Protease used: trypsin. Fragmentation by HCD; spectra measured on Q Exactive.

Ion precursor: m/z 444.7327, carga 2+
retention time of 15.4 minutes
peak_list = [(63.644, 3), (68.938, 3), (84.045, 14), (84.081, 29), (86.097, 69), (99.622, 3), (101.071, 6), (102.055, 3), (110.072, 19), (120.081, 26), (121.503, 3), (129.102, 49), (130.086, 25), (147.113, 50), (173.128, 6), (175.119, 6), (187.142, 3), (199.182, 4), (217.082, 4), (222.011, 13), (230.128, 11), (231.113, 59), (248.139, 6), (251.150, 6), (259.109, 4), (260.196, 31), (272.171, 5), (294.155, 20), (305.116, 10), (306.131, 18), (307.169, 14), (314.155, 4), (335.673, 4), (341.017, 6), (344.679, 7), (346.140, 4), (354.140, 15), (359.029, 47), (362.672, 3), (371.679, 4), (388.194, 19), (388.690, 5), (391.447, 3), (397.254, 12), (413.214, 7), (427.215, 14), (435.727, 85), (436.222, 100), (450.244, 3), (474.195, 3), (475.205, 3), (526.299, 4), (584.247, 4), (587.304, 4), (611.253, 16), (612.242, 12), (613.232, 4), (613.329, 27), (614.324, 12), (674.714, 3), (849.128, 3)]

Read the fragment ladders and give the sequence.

Precursor (2+) at m/z 444.7327: neutral mass 887.451 Da.

y series, reading in from the C-terminus, initial value water plus a proton (19.018):
y1 147.113: +128.095 = K
y2 260.196: +113.083 = L/I
y3 397.254: +137.058 = H
y4 526.299: +129.045 = E
y5 613.329: +87.030 = S
Subtract the last y ion from the whole peptide (MH+): 275.13 = a gap, perhaps F + Q, or K + M(+15.99)

What the steps support is [275.13]SEHLK; they leave the rest open. Read L as L or I.

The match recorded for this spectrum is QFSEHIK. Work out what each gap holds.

275.13 Da is QF, whose residues add up to 275.127.
Its calculated mass is 887.450 Da, and the precursor gives 887.451.

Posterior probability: 95%
Peaks accounted for:
- 436.222: prec-NH3++
- 435.727: prec-H2O++
- 86.097: imm L/I
- 147.113: y1
- 129.102: y1-H2O
- 260.196: y2
- 84.081: imm K-NH3
- 613.329: y5
- 120.081: imm F
- 130.086: y1-NH3
- 110.072: imm H
- 306.131: b5-H2O++
- 611.253: b5-H2O
- 354.140: int. SEH
- 84.045: imm E-H2O
- 307.169: y5++
- 612.242: b5-NH3
- 397.254: y3
- 101.071: a1
- 251.150: int. HI
- 248.139: a2
- 259.109: b2-NH3
- 217.082: int. SE
- 371.679: b6++
- 526.299: y4
- 346.140: b3-NH3
- 102.055: imm E
- 474.195: b4-H2O
- 362.672: b6-H2O++